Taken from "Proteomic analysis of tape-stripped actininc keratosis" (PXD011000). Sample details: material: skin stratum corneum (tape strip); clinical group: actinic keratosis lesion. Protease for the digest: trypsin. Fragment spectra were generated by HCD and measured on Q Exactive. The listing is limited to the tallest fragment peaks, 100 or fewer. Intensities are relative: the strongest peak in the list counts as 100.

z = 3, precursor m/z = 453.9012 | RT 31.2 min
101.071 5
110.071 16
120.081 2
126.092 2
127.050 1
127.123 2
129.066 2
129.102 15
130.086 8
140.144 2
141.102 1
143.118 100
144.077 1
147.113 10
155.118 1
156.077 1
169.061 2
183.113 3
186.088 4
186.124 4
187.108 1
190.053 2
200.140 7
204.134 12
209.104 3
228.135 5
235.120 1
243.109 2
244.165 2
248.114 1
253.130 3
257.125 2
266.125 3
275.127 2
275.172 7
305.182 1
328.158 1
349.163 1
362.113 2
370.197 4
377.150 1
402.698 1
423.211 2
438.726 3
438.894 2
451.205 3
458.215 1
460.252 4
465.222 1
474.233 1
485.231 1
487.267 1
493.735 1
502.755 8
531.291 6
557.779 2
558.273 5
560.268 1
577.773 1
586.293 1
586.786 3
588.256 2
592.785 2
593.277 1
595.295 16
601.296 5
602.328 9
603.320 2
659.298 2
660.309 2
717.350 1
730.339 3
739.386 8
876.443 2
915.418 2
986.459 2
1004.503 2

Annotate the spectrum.
y1 +K at 147.113; y2 +G at 204.134; y3 +A at 275.172; y5 +GQ at 460.252; y6 +A at 531.291; y7 +A at 602.328; y8 +H at 739.386; y8++ at 370.197; y9 +H at 876.443; y9++ at 438.726; y11 +GA at 1004.503; y11++ at 502.755; y13++ +GQ at 595.295; b2 +(+57.02)-LG at 228.135; y1-H2O at 129.102; y1-NH3 at 130.086; y2-H2O at 186.124; y2-NH3 at 187.108; y12-NH3++ at 558.273; y13-NH3++ at 586.786; a1 at 143.118; a2 at 200.140; internal GA at 129.066; internal GQ at 186.088; internal AH at 209.104; internal GQG at 243.109; internal QGA at 257.125; internal GAH at 266.125; internal HH at 275.127; imm(Q) at 101.071; imm(H) at 110.071

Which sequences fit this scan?
(+57.02)-LGQGAHHAAGQAGK
Match probability: 0.85
Also possible: none found

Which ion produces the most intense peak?
m/z: 143.118 | Ion: a1 | Description: the first residue (L), charge 1+, minus CO

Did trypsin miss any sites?
No missed sites.

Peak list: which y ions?
y1, y2, y3, y5, y6, y7, y8, y9, y11 and y13.